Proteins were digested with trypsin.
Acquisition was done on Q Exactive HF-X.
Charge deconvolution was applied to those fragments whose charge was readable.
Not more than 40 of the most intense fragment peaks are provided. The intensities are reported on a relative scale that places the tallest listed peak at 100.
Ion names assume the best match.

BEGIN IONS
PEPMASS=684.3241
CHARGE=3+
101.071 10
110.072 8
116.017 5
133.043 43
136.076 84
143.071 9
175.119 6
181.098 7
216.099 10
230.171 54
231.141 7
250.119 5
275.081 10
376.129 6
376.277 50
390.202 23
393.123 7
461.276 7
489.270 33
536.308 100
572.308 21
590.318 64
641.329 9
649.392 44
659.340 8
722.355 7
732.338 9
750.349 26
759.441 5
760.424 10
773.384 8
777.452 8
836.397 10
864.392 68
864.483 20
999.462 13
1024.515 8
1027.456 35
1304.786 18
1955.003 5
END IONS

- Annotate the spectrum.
  376.277  y1 +K(+229.16)
536.308  y2 +C(+57.02)
649.392  y3 +L
777.452  y4 +Q
864.483  y5 +S
1024.515  y6 +C(+57.02)
390.202  b1 +(+229.16)-C(+57.02)
489.270  b2 +V
590.318  b3 +T
750.349  b4 +C(+57.02)
864.392  b5 +N
1027.456  b6 +Y
759.441  y4-H2O
760.424  y4-NH3
572.308  b3-H2O
732.338  b4-H2O
461.276  a2
722.355  a4
836.397  a5
999.462  a6
216.099  internal SQ
275.081  internal C(+57.02)N
376.129  internal TC(+57.02)N
101.071  imm Q
133.043  imm C(cam)
136.076  imm Y
230.171  whole tag

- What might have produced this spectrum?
  (+229.16)-C(+57.02)VTC(+57.02)NYC(+57.02)SQLC(+57.02)K(+229.16)
Confidence: firm

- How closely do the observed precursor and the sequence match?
  That is an error of -0.3 ppm, since the calculated m/z is 684.3243.

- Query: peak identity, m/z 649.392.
  For m/z 649.392, the assignment is y3: the last 3 residues (LCK), charge 1+.

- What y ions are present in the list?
  y1, y2, y3, y4, y5 and y6.